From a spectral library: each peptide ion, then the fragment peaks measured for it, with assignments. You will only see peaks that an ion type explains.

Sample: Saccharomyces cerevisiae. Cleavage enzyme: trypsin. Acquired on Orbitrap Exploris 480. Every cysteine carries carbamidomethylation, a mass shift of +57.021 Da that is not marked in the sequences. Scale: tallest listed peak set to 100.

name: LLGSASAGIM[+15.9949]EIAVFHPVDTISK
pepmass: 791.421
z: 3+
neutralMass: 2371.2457
mz: [110.0715,129.1023,130.0863,143.1176,145.0607,147.1133,159.0774,171.1131,173.1295,198.0876,199.1804,201.1255,216.0977,227.1753,234.1451,240.1342,242.1501,258.1445,277.0854,284.1970,316.1506,318.1496,329.1827,353.2180,390.1702,447.1900,448.2759,563.3012,662.3665,741.4149,759.4245,801.9166,854.9672,858.4586,878.4632,886.9678,890.4841,896.4826,922.4862,922.9824,966.0001,1043.5510,1073.5508,1142.6201,1213.6569,1326.7303,1455.7906,1538.8260,1602.8250]
intensity: [9,7,5,5,7,8,6,8,5,13,100,5,8,40,22,7,6,7,11,11,6,5,10,6,9,9,13,9,5,5,80,17,10,5,9,19,6,34,10,14,12,39,17,27,56,18,18,11,13]
ann: ["immonium H","y1-H2O","y1-NH3","LG-CO internal","GS internal","y1","SA internal","LG internal","IS-CO internal","GSA-H2O internal","a2","IS internal","GSA internal","b2","y2","LGS-H2O internal","AGI internal","LGS internal","M[+15.9949]E internal","b3","VDT internal","GIM[+15.9949] internal","LGSA internal","b4-H2O","IM[+15.9949]E internal","GIM[+15.9949]E internal","y4","y5","y6","y7-H2O","y7","y14²⁺","y16-CH4SO²⁺","y15²⁺","y8-H2O","y16²⁺","y17-CH4SO²⁺","y8","y17²⁺","y17²⁺+i","y18²⁺","y9","y21²⁺","y10","y11","y12","y13","y14-CH4SO","y14"]
How sure: 99%

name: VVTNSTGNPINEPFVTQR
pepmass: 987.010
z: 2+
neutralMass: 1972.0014
mz: [199.1438,303.1759,404.2271,600.8271,747.4128,756.3474,773.3905,876.4595,990.4957,1103.5811,1200.6384,1314.6689,1371.7004,1472.7548,1559.7885]
intensity: [8,5,15,8,43,5,8,12,33,8,100,15,30,18,9]
ann: ["b2","y2","y3","y10²⁺","y6","b8-NH3","b8","y7","y8","y9","y10","y11","y12","y13","y14"]
How sure: 99%

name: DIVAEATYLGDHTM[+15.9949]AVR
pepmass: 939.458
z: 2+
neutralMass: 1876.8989
mz: [136.0759,171.1135,175.1197,201.0871,201.1234,229.1182,272.1241,300.1559,328.1869,345.2252,399.2254,528.2672,593.3067,599.3050,640.3101,640.8146,666.3654,675.8279,676.3323,682.3380,700.3526,730.3662,767.3589,775.8721,838.4170,845.4016,902.4157,930.9473,951.5020,1015.5004,1178.5551,1215.6062,1216.6083,1279.6115,1286.6433,1287.6477,1350.6455,1479.6876,1486.7288,1550.7321]
intensity: [6,9,13,12,55,100,9,13,67,7,29,21,7,13,7,8,22,7,10,12,9,24,5,6,38,16,46,10,26,30,19,23,32,21,24,30,18,10,14,11]
ann: ["immonium Y","VA internal","y1","AE internal","a2","b2","AEA internal","VAE internal","b3","y3","b4","b5","y5","b6","y11²⁺","y11²⁺+i","y6-CH4SO","y12²⁺","y12²⁺+i","b7-H2O","b7","y6","b14²⁺","y14²⁺","y8-CH4SO","y7","y8","precursor-NH3²⁺","y9-CH4SO","y9","y10","y11-CH4SO","y11-CH4SO+i","y11","y12-CH4SO","y12-CH4SO+i","y12","y13","y14-CH4SO","y14"]
How sure: 99%

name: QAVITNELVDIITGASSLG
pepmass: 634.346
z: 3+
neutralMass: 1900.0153
mz: [102.0548,129.0663,159.0762,173.1281,189.1234,200.1034,201.1235,215.1026,215.1385,216.0974,229.1182,230.1144,281.1598,282.1443,299.1725,317.1470,328.1860,342.2038,343.1982,395.2330,412.2541,458.2240,496.2756,513.3067,592.3011,609.3373,627.3470,738.3761,739.3646,756.3885,851.4621,852.4516,869.4735,968.5368,1065.5566,1066.5405,1083.5673,1178.6493,1196.6584]
intensity: [36,11,19,19,46,21,35,15,14,13,15,19,10,11,45,12,21,11,15,12,18,28,14,10,12,13,25,38,73,100,19,31,39,14,25,17,73,10,16]
ann: ["immonium E","GA internal","TG internal","SL-CO internal","y2","b2","SL internal","VD internal","IT internal","TN internal","DI internal","TGA internal","b3-H2O","b3-NH3","b3","TGAS internal","LVD internal","ELV internal","ITGA internal","b4-NH3","b4","ITNE internal","b5-NH3","b5","y7","b6-H2O","b6","b7-H2O","b7-NH3","b7","b8-H2O","b8-NH3","b8","b9","b10-H2O","b10-NH3","b10","b11-H2O","b11"]
How sure: 99%

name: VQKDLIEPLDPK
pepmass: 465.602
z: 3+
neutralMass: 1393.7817
mz: [101.0709,101.1076,102.0553,129.1022,130.0865,147.1131,183.1492,201.1235,211.1073,211.1434,226.1551,228.1332,229.1184,244.1654,326.1708,342.2007,357.2159,359.1939,471.2567,485.2694,567.3137,569.3284,584.3383,680.3624,697.4269,698.3682]
intensity: [3,3,12,26,6,17,6,3,3,3,13,9,4,100,35,3,5,3,7,3,3,33,13,5,5,10]
ann: ["immonium Q","immonium K","immonium E","y1-H2O","y1-NH3","y1","PL-CO internal","DL-CO internal","b2-NH3","PL internal","y2-H2O","b2","DL internal","y2","PLD internal","DLI internal","KDL internal","y3","b4","QKDL internal","b5-NH3","y5","b5","y6-H2O","b6","y6"]
How sure: 99%